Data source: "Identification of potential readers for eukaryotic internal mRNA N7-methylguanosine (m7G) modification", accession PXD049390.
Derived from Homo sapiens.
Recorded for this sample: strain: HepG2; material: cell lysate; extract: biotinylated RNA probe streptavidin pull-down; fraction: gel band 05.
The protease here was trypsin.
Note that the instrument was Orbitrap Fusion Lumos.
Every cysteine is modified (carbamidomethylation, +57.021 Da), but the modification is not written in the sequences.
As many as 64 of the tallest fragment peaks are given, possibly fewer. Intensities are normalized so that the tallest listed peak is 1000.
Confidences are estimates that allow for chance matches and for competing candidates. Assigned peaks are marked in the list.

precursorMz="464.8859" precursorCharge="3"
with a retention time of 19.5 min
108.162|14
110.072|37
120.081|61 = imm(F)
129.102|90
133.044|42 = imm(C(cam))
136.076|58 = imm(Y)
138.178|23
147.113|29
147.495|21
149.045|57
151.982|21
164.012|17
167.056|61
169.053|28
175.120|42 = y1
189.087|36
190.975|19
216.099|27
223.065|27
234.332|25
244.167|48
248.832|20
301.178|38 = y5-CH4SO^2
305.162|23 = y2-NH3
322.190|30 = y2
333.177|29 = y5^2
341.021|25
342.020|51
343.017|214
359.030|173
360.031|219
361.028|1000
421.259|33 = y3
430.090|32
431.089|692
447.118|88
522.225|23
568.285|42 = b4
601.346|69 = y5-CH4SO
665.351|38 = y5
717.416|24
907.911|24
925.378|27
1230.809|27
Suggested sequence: FKEYCPM[Oxidation]VFR
Chance of being right: 90%
Elemental formula: C64H93N15O16S2 | Calculated mass: 1391.6366 Da | Precursor error: -0.5 ppm | Intensity explained: 14%